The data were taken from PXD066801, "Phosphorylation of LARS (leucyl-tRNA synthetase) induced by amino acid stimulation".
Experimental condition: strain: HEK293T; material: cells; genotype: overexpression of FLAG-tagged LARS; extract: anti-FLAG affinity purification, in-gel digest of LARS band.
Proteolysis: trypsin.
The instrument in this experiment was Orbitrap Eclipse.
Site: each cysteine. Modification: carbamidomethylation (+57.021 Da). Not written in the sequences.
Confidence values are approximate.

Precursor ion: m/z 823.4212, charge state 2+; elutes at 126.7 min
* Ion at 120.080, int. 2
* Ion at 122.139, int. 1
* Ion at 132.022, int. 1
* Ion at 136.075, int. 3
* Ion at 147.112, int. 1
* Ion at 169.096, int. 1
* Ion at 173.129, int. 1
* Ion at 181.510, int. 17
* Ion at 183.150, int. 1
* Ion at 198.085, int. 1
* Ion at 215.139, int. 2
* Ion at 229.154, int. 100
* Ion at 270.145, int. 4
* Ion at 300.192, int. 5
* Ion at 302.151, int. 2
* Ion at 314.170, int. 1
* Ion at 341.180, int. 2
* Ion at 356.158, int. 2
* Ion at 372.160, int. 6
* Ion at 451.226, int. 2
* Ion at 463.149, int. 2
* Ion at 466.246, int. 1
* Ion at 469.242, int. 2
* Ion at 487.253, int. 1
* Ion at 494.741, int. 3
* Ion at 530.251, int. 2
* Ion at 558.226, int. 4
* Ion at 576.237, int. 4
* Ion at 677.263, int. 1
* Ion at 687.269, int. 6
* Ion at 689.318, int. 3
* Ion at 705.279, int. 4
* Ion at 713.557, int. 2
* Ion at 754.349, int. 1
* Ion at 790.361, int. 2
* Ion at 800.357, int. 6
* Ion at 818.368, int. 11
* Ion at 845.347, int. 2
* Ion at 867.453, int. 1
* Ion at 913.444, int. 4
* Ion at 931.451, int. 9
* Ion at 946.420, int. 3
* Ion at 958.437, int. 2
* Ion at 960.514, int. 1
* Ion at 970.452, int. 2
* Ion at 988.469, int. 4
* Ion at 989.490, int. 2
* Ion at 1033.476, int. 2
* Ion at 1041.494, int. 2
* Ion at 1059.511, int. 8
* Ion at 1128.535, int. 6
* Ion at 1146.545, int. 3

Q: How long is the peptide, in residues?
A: 16 amino acid residues.

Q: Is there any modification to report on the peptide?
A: Yes, it has oxidation on M3.

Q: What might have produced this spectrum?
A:
#1 ELM[Oxidation]GEEILGASLSAPL | 0.99

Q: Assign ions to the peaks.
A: AP internal 169.096, a2 215.139, y2 229.154, y3 300.192, b3-H2O 372.160, M[Oxidation]GEE internal 463.149, b5-H2O 558.226, b5 576.237, b6-H2O 687.269, b6 705.279, b7-H2O 800.357, b7 818.368, b8-CH4SO 867.453, b8-H2O 913.444, b8 931.451, b9-H2O 970.452, b9 988.469, b10-H2O 1041.494, b10 1059.511, b11-H2O 1128.535, b11 1146.545

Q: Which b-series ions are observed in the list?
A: b5, b6, b7, b8, b9, b10 and b11.

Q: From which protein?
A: Leucine--tRNA ligase, cytoplasmic (LARS1, Q9P2J5), residues 351 to 366.

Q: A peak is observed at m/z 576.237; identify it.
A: It is b5 at m/z 576.237: the first 5 residues (ELMGE), charge 1+.